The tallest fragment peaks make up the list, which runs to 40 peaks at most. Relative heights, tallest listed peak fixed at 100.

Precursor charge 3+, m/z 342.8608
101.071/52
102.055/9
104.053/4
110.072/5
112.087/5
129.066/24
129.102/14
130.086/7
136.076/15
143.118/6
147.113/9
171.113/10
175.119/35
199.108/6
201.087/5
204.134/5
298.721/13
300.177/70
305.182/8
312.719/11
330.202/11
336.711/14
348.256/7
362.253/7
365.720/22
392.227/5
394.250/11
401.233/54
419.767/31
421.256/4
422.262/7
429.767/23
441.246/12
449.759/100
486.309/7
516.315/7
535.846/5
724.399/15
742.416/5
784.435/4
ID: GAPERILDR, probability 65% / GAPERVLER, probability 35%
More than one sequence is compatible with the scan.
Precursor neutral mass: 1025.561 Da
Assignments, taking the likeliest candidate: 101.071 (a2) | 102.055 (immonium E) | 112.087 (immonium R-17) | 129.066 (b2) | 175.119 (y1) | 300.177 (y7^3+) | 336.711 (y5^2+) | 392.227 (y6-18^2+) | 401.233 (y6^2+) | 441.246 (y7-17^2+) | 449.759 (y7^2+) | 516.315 (y4) | 724.399 (PERILD internal) | 784.435 (y6-17)

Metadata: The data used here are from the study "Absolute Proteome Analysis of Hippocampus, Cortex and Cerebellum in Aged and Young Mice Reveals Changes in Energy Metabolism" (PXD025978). Species: Mus musculus. The sample: strain: C57BL/10J; extract: SDS lysate, MED FASP LysC and trypsin digest. The peptides come from proteins digested with trypsin. Spectra were acquired by HCD fragmentation; the instrument was Q Exactive HF.